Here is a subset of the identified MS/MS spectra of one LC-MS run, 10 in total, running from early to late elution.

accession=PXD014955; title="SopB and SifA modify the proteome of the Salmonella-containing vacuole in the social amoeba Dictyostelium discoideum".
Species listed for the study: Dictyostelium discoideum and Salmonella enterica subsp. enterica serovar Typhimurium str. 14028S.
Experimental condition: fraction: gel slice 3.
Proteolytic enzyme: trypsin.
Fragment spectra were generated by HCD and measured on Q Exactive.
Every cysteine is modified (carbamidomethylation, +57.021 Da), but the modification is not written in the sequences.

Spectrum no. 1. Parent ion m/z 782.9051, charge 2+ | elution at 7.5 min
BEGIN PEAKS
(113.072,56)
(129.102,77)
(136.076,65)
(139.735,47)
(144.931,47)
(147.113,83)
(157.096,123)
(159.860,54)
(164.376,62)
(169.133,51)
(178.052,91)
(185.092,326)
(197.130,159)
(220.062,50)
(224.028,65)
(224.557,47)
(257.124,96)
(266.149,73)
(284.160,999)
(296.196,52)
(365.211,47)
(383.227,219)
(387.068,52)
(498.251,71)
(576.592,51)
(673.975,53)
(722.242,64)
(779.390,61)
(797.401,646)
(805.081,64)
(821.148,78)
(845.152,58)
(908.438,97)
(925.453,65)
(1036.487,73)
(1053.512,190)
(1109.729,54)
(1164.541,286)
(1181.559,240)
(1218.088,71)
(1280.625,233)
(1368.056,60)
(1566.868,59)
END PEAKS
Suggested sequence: SPVVQQQPTTSTYK as its M+1 isotope
Match probability: 99%
Molecular formula: C68H110N18O24
Share of listed intensity explained: 75%
Backbone bonds with an ion: 8 of 13
Peak annotations:
- 284.160: b3+
- 797.401: y7+
- 185.092: b2+
- 1164.541: y10-NH3+
- 1181.559: y10+
- 1280.625: y11+
- 383.227: b4+
- 1053.512: y9+
- 157.096: a2+
- 908.438: y8-NH3+
- 257.124: internal-QQ
- 147.113: y1+
- 129.102: y1-H2O+
- 266.149: b3-H2O+
- 1036.487: y9-NH3+
- 498.251: y4+
- 136.076: imm(Y)
- 925.453: y8+
- 779.390: y7-H2O+
- 296.196: internal-PVV
- 365.211: b4-H2O+

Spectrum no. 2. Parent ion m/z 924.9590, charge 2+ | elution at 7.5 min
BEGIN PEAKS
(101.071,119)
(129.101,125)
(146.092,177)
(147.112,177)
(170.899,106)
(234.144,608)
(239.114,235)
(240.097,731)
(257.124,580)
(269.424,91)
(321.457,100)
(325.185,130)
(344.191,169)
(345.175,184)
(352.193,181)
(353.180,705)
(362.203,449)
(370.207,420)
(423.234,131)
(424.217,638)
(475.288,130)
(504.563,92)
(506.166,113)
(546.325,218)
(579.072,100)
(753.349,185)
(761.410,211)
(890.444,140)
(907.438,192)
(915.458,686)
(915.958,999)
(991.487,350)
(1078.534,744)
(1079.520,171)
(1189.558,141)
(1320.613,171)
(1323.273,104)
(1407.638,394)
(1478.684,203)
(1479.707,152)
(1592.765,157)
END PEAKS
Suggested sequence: QQLASNQSTESQALQSK as its M+1 isotope
Match probability: 99%
Molecular formula: C74H126N24O31
Share of listed intensity explained: 81%
Backbone bonds with an ion: 11 of 16
Peak annotations:
- 915.958: precursor-H2O++ M+1
- 1078.534: y10+
- 240.097: b2-NH3+
- 353.180: b3-NH3+
- 915.458: precursor-H2O++
- 424.217: b4-NH3+
- 234.144: y2+
- 257.124: b2+
- 362.203: y3+
- 370.207: b3+
- 991.487: y9+
- 239.114: b2-H2O+
- 546.325: y5+
- 761.410: y7+
- 1478.684: y14+
- 753.349: b7-NH3+
- 345.175: y3-NH3+
- 352.193: b3-H2O+
- 147.112: y1+
- 344.191: y3-H2O+
- 1189.558: y11-NH3+
- 890.444: y8+
- 423.234: b4-H2O+
- 475.288: y4+
- 129.101: y1-H2O+
- 101.071: a1+

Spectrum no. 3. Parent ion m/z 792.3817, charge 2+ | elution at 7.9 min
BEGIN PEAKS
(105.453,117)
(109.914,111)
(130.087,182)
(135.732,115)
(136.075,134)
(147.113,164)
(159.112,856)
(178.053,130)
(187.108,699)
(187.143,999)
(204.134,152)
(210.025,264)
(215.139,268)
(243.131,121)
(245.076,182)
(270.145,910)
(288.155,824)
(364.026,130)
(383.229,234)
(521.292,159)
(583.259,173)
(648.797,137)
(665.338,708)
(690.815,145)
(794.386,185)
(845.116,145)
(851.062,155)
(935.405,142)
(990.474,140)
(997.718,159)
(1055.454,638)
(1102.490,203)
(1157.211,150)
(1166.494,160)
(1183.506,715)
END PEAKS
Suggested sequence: SVTIQNM[Oxidation]Q[Deamidated]GSSSSLK
Match probability: 95%
Molecular formula: C63H110N18O27S
Share of listed intensity explained: 76%
Backbone bonds with an ion: 8 of 14
Peak annotations:
- 187.143: internal-TI-CO
- 270.145: b3-H2O+
- 159.112: a2+
- 288.155: b3+
- 1183.506: y11+
- 665.338: y7+
- 187.108: b2+
- 1055.454: y10+
- 215.139: internal-TI
- 383.229: b4-H2O+
- 794.386: y8+
- 130.087: y1-NH3+
- 583.259: y11-H2O++
- 147.113: y1+
- 1166.494: y11-NH3+
- 521.292: y5+
- 690.815: y13-NH3++
- 648.797: y12++

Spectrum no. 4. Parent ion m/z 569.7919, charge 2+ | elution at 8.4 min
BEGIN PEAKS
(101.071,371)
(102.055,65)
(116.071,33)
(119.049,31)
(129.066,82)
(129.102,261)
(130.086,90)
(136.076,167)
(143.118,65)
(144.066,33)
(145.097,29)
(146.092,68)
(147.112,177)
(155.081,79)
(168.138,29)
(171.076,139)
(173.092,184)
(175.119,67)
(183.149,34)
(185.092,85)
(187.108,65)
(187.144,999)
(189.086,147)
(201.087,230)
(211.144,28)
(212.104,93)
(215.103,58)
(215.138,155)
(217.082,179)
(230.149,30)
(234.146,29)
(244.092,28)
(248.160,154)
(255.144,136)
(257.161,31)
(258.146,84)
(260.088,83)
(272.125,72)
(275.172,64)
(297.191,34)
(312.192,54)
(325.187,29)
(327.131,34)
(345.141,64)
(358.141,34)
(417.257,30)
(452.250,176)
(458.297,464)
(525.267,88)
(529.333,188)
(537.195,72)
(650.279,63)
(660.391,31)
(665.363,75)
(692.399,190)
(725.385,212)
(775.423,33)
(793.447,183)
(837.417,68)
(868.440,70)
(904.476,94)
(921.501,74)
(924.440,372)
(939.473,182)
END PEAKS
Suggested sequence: TDQTYAPLTK as its M+1 isotope
Match probability: 99%
Molecular formula: C50H80N12O18
Share of listed intensity explained: 40%
Backbone bonds with an ion: 7 of 9
Peak annotations:
- 458.297: y4+
- 101.071: imm(Q)
- 129.102: y1-H2O+
- 692.399: y6+
- 529.333: y5+
- 793.447: y7+
- 217.082: b2+
- 147.112: y1+
- 452.250: y8-H2O++
- 136.076: imm(Y)
- 248.160: y2+
- 189.086: a2+
- 904.476: y8-NH3+
- 130.086: y1-NH3+
- 921.501: y8+
- 345.141: b3+
- 312.192: internal-PLT
- 327.131: b3-H2O+
- 230.149: y2-H2O+

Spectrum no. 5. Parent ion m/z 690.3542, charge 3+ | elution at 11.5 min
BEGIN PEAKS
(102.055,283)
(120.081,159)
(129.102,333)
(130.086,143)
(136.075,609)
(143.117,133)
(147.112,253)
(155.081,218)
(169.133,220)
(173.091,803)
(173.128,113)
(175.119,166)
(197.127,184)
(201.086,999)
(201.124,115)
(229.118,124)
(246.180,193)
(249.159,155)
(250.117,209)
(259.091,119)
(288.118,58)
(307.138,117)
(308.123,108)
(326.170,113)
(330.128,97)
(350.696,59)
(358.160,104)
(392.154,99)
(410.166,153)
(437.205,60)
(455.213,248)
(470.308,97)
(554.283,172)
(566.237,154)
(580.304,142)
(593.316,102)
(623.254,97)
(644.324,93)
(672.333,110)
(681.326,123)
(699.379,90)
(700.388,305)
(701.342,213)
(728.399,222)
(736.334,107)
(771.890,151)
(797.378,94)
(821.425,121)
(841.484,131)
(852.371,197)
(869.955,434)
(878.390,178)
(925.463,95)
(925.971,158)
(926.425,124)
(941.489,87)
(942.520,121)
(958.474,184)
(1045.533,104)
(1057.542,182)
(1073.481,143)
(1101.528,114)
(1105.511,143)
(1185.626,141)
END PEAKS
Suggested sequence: AEEPVEEVKVEEPVEEVK as its M+1 isotope
Match probability: 90%
Molecular formula: C90H146N20O35
Share of listed intensity explained: 50%
Backbone bonds with an ion: 10 of 17
Peak annotations:
- 201.086: b2+
- 173.091: a2+
- 869.955: y15++
- 129.102: y1-H2O+
- 700.388: y6+
- 102.055: imm(E)
- 147.112: y1+
- 455.213: internal-EEPV
- 246.180: y2+
- 958.474: y8+
- 1057.542: y9+
- 554.283: internal-PVEEV
- 925.971: y16-NH3++
- 771.890: y13++
- 130.086: y1-NH3+
- 580.304: y15+++
- 1185.626: y10+
- 821.425: y14++
- 326.170: internal-EPV
- 358.160: internal-VEE
- 593.316: y10++
- 330.128: b3+
- 925.463: y16-H2O++
- 350.696: y6++

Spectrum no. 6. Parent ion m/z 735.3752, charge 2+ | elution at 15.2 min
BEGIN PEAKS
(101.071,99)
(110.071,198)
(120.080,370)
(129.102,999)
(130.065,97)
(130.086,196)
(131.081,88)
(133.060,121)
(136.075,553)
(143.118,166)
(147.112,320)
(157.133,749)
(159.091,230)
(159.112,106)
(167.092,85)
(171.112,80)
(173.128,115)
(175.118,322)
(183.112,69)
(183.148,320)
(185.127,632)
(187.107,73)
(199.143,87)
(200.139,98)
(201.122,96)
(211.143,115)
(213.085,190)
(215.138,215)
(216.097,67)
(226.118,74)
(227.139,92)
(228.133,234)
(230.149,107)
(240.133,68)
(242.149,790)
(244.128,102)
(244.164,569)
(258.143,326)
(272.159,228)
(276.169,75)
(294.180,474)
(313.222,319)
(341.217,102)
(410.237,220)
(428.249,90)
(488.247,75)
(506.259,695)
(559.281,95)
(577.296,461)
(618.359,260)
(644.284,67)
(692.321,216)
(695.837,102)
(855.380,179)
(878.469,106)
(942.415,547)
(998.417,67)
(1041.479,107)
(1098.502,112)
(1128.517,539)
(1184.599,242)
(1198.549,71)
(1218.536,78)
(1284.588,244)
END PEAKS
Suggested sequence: ALGVSVSYDAPDFK as its M+1 isotope
Match probability: 90%
Molecular formula: C67H101N15O22
Share of listed intensity explained: 64%
Backbone bonds with an ion: 11 of 13
Peak annotations:
- 129.102: y1-H2O+
- 242.149: b3+
- 157.133: a2+
- 506.259: y4+
- 185.127: b2+
- 136.075: imm(Y)
- 942.415: y8+
- 1128.517: y10+
- 294.180: y2+
- 577.296: y5+
- 120.080: imm(F)
- 147.112: y1+
- 313.222: a4+
- 410.237: b5-H2O+
- 692.321: y6+
- 130.086: y1-NH3+
- 213.085: internal-PD
- 855.380: y7+
- 143.118: internal-LG-CO
- 1041.479: y9+
- 159.112: internal-VS-CO
- 244.128: internal-GVS
- 341.217: b4+
- 559.281: y5-H2O+
- 428.249: b5+
- 171.112: internal-LG
- 488.247: y4-H2O+
- 276.169: y2-H2O+
- 226.118: internal-GVS-H2O
- 187.107: internal-VS

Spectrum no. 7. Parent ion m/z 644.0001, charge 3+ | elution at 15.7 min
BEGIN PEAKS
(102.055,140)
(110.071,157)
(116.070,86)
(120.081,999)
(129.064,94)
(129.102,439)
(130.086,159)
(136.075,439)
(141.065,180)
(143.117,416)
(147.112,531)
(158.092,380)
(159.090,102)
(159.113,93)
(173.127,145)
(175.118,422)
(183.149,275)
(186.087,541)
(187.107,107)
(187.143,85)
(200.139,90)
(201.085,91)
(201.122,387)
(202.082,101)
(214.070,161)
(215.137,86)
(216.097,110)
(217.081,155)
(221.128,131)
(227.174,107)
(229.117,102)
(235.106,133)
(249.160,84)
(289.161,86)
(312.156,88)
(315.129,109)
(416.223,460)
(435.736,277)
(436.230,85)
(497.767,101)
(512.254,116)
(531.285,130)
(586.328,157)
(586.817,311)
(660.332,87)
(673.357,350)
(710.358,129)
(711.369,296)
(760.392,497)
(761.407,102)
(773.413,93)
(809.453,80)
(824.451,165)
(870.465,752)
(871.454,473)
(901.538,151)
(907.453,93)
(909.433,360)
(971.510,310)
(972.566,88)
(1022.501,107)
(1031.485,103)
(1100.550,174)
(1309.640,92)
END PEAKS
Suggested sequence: DTIIHSQNIFSSGLPGSR as its M+1 isotope
Match probability: 90%
Molecular formula: C83H133N25O28
Share of listed intensity explained: 30%
Backbone bonds with an ion: 8 of 17
Peak annotations:
- 120.081: imm(F)
- 760.392: y8+
- 416.223: y4+
- 175.118: y1+
- 158.092: y1-NH3+
- 909.433: b8+
- 673.357: y7+
- 110.071: imm(H)
- 586.328: y6+
- 217.081: b2+
- 907.453: y9+
- 312.156: b3-H2O+

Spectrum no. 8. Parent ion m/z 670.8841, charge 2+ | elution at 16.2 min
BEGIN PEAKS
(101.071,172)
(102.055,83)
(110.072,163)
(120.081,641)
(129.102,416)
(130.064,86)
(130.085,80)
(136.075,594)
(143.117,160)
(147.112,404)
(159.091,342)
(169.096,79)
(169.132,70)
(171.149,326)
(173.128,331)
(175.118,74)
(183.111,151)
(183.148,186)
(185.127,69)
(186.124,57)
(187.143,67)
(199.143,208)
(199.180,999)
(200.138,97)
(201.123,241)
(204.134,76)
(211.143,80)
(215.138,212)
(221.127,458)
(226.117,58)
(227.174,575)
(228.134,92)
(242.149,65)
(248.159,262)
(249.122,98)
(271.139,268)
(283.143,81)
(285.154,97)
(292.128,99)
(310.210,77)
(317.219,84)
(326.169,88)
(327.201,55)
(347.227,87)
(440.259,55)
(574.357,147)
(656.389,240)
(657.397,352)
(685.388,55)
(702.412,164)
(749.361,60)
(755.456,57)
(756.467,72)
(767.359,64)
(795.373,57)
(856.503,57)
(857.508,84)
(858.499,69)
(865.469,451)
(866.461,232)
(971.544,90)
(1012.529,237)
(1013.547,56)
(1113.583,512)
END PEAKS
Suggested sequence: ILTFYQNIVTK as its M+1 isotope
Match probability: 99%
Molecular formula: C64H102N14O17
Share of listed intensity explained: 62%
Backbone bonds with an ion: 7 of 10
Peak annotations:
- 199.180: a2+
- 120.081: imm(F)
- 136.075: imm(Y)
- 227.174: b2+
- 1113.583: y9+
- 221.127: internal-TF-CO
- 865.469: y7+
- 129.102: y1-H2O+
- 147.112: y1+
- 173.128: internal-VT-CO
- 248.159: y2+
- 201.123: internal-VT
- 215.138: internal-LT
- 101.071: imm(Q)
- 702.412: y6+
- 183.111: internal-VT-H2O
- 574.357: y5+
- 292.128: internal-YQ
- 249.122: internal-TF
- 200.138: internal-NI-CO
- 228.134: internal-NI
- 347.227: y3+
- 130.085: y1-NH3+
- 310.210: b3-H2O+
- 187.143: internal-LT-CO
- 685.388: y6-NH3+
- 327.201: internal-NIV

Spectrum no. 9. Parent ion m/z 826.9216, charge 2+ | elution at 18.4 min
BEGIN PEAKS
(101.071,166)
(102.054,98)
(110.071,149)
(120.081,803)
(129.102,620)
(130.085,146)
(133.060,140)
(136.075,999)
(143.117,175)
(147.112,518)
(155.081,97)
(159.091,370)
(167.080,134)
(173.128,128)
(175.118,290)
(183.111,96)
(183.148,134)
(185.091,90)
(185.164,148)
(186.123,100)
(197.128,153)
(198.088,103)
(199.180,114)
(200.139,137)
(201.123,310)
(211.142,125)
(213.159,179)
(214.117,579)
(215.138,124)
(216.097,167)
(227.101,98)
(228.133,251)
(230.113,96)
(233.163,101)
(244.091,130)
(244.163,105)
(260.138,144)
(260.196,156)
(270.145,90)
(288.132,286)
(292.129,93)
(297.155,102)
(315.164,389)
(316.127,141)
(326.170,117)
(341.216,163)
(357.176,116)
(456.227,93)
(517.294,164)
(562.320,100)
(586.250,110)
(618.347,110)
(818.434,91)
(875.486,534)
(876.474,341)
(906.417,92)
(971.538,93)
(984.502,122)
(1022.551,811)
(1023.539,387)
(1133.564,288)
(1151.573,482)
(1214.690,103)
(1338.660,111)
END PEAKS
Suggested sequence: VNTWEFGSLTEQLK as its M+1 isotope
Match probability: 99%
Molecular formula: C75H114N18O24
Share of listed intensity explained: 47%
Backbone bonds with an ion: 9 of 13
Peak annotations:
- 1022.551: y9+
- 120.081: imm(F)
- 129.102: y1-H2O+
- 214.117: b2+
- 875.486: y8+
- 147.112: y1+
- 1151.573: y10+
- 315.164: b3+
- 159.091: imm(W)
- 1133.564: y10-H2O+
- 101.071: imm(Q)
- 517.294: y4+
- 260.196: y2+
- 130.085: y1-NH3+
- 618.347: y5+
- 297.155: b3-H2O+
- 186.123: a2+
- 102.054: imm(E)
- 292.129: internal-FGS

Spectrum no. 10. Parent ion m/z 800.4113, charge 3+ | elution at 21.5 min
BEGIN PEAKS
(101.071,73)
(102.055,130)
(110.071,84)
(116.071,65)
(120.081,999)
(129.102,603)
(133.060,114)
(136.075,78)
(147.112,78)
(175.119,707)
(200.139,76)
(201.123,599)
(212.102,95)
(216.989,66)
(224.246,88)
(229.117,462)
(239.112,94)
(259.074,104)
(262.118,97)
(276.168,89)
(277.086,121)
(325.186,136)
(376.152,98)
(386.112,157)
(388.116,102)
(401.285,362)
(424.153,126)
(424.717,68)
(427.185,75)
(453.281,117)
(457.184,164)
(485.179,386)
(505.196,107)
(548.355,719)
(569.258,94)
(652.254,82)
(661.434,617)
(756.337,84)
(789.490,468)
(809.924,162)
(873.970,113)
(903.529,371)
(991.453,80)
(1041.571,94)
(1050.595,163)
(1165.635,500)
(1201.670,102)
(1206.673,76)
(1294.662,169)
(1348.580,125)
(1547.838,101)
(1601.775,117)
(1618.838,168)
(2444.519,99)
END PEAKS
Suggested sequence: VEM[Oxidation]EFKPNIEDFNQLFLIR as its M+1 isotope
Match probability: 99%
Molecular formula: C110H168N26O32S
Share of listed intensity explained: 71%
Backbone bonds with an ion: 15 of 18
Peak annotations:
- 120.081: imm(F)
- 548.355: y4+
- 175.119: y1+
- 661.434: y5+
- 201.123: a2+
- 1165.635: y9+
- 789.490: y6+
- 229.117: b2+
- 903.529: y7+
- 401.285: y3+
- 1294.662: y10+
- 1618.838: y13+
- 1050.595: y8+
- 809.924: y13++
- 325.186: internal-PNI
- 102.055: imm(E)
- 424.153: internal-M[Oxidation]EF
- 1348.580: b11+
- 453.281: internal-KPNI
- 873.970: y14++
- 505.196: b4+
- 376.152: b3+
- 262.118: internal-FN
- 212.102: internal-PN
- 276.168: internal-FK
- 652.254: b5+
- 991.453: b8+
- 101.071: imm(Q)